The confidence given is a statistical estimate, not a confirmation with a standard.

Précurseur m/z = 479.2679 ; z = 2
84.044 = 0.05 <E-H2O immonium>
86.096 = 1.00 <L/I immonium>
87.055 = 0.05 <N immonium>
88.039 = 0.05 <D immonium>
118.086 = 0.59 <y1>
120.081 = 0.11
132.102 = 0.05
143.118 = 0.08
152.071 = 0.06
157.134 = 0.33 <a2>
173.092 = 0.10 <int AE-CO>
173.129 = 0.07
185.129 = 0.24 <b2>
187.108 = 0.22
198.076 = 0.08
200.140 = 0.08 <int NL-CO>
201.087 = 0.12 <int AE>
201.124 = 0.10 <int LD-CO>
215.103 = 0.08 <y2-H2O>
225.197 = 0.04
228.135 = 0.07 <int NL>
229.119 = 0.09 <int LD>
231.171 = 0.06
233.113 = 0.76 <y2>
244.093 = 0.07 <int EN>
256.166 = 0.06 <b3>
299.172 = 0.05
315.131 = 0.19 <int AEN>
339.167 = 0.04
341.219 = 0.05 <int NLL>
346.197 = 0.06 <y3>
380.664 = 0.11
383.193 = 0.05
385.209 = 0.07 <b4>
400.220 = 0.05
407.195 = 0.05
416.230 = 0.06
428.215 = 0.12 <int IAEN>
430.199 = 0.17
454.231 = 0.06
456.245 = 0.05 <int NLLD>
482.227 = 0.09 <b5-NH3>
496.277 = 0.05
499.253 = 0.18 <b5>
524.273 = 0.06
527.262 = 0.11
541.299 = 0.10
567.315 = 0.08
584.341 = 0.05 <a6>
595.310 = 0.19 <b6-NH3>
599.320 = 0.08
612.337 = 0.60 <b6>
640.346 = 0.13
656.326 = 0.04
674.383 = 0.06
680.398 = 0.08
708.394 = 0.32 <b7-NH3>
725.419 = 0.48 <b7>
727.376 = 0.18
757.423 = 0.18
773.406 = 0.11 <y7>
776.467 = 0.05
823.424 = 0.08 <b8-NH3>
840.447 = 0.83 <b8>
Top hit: AIAENLLDV, 99%
Monoisotopic mass: 956.5179 Da
Backbone bonds with an ion: 7 of 8
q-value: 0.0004
Source protein: Protein ELYS (AHCTF1, Q8WYP5)
Protein positions: 1667-1675
Protein's organism: Homo sapiens
Observed mass: 956.521 Da

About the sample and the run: The sample material stems from Homo sapiens. Recorded for this sample: run type: fraction series; strain: SK-N-MC expressing HLA-A*02:01; material: cells; health: Ewing sarcoma; treatment: untreated; extract: HLA class I peptides (bb7.2 immunoprecipitation); fraction: 6. Digestion: none; peptides measured without protease treatment. Spectrometer: Orbitrap Fusion.